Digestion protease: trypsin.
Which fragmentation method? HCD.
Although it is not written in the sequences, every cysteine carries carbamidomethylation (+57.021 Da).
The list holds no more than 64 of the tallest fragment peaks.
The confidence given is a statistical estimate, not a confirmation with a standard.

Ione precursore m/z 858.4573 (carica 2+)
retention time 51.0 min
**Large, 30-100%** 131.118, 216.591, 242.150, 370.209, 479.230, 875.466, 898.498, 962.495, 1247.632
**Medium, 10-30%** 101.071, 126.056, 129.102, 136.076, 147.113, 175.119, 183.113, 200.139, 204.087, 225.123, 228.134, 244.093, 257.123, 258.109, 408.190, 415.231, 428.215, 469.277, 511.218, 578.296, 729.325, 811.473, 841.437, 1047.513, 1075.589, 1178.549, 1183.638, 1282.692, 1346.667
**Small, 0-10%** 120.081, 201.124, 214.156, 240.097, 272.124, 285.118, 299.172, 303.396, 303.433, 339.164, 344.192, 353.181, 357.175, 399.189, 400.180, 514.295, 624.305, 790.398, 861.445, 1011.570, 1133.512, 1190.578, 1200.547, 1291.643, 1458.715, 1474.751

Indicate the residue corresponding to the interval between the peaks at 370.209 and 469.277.
With a residue mass of 99.068, valine (V) matches the gap of 99.068.

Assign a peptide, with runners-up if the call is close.
1. IQQVGDISPTVVAGGM[Oxidation]K (0.99)

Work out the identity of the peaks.
242.150 (b2) | 370.209 (b3) | 962.495 (y10) | 1247.632 (y13) | 875.466 (y9) | 479.230 (y5) | 898.498 (y10-CH4SO) | 1183.638 (y13-CH4SO) | 225.123 (b2-NH3) | 578.296 (y6) | 408.190 (y4) | 101.071 (imm Q) | 200.139 (internal QV-CO) | 228.134 (internal QV) | 811.473 (y9-CH4SO) | 1075.589 (y11) | 257.123 (internal QQ) | 129.102 (y1-H2O) | 415.231 (y5-CH4SO) | 469.277 (b4) | 147.113 (y1) | 841.437 (b8) | 183.113 (internal IS-H2O) | 514.295 (y6-CH4SO) | 344.192 (y4-CH4SO) | 272.124 (internal VGD) | 1474.751 (y15) | 214.156 (a2) | 201.124 (internal IS) | 353.181 (b3-NH3) | 624.305 (b6-NH3)

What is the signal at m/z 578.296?
m/z: 578.296 | Ion: y6 | Description: the last 6 residues (VAGGMK), charge 1+

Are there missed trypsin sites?
No missed sites.

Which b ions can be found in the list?
b2, b3, b4 and b8.